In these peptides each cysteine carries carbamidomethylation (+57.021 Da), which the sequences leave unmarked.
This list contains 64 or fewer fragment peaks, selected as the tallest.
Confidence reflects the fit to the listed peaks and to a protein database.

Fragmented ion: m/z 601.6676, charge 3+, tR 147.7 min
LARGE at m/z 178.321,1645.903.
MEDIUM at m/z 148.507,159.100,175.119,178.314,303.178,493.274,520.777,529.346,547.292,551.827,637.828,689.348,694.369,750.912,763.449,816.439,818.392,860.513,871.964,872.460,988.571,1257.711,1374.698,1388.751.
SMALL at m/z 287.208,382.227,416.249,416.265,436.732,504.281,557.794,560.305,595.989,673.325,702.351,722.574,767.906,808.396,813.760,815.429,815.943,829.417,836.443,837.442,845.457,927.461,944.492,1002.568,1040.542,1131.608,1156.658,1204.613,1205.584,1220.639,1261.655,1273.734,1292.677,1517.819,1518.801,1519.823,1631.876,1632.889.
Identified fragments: 159.100 z1, 175.119 y1, 287.208 c3, 303.178 y2, 382.227 y6²⁺, 416.249 c4, 416.265 y3, 529.346 y4, 547.292 c5, 595.989 precursor-NH3³⁺, 694.369 y12-NH3²⁺, 702.351 b7, 763.449 y6, 815.429 y14-NH3²⁺, 815.943 z14²⁺, 816.439 c8, 860.513 z7, 927.461 b9, 944.492 c9, 988.571 z8, 1040.542 b10, 1156.658 z10, 1220.639 c11, 1257.711 z11, 1273.734 y11, 1388.751 z12, 1518.801 z13+H, 1631.876 z14+H, 1632.889 z14+H isotope, 1645.903 c15
Hits:
  VGLEMTAPQIYALLQR (confident)
Mods: none
Elemental formula: C81H135N21O23S
Calculated mass: 1801.9760 Da
Backbone bonds with an ion: 14 of 15
Precursor neutral mass: 1801.981 Da
Order taken from the database: V1-G2

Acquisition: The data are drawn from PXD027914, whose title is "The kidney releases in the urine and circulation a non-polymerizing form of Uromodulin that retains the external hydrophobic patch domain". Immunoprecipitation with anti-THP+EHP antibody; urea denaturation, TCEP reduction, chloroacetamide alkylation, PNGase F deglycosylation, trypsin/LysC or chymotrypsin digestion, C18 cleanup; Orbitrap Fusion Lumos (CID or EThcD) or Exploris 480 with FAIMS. The sample: organism: Homo sapiens; method: Orbitrap Fusion Lumos, trypsin digest, EThcD. Proteins were digested with trypsin. Precursor fragmentation: EThcD.